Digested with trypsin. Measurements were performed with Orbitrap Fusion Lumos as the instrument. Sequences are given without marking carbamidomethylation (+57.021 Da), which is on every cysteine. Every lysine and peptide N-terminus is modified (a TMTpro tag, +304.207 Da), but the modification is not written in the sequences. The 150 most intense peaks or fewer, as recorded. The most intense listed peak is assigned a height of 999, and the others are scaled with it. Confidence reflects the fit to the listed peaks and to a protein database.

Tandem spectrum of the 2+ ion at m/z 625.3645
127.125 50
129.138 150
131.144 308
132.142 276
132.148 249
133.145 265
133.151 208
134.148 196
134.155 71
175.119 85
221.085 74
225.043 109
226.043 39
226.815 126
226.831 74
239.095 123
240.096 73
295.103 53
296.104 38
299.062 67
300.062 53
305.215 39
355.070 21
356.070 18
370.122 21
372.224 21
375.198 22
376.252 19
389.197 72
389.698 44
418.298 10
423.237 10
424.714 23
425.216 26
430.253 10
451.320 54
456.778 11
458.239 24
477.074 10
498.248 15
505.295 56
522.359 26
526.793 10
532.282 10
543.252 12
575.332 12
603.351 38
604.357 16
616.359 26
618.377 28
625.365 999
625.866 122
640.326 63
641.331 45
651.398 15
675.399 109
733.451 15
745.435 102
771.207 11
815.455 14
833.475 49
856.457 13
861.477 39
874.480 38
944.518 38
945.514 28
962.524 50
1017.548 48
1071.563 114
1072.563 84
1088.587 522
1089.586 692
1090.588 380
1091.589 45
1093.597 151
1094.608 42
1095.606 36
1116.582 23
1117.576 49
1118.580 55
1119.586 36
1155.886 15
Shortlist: {"AELGWTIR": "firm, 99%"}
Mods: only the fixed ones
Share of listed intensity explained: 48%
Bond coverage: 7 of 7
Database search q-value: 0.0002
Measured neutral mass: 1248.714 Da
Fragment matches: 127.125 -> reporter; 129.138 -> reporter; 131.144 -> reporter; 132.142 -> reporter; 132.148 -> reporter; 133.145 -> reporter; 133.151 -> reporter; 134.148 -> reporter; 134.155 -> reporter; 175.119 -> y1; 305.215 -> whole tag; 372.224 -> y3-NH3; 376.252 -> b1; 505.295 -> b2; 575.332 -> y4; 616.359 -> precursor-H2O^2; 618.377 -> b3; 625.365 -> precursor^2; 625.866 -> precursor^2+i; 675.399 -> b4; 745.435 -> y6; 856.457 -> y7-H2O; 861.477 -> b5; 874.480 -> y7; 944.518 -> b6-H2O; 945.514 -> b6-H2O+i; 962.524 -> b6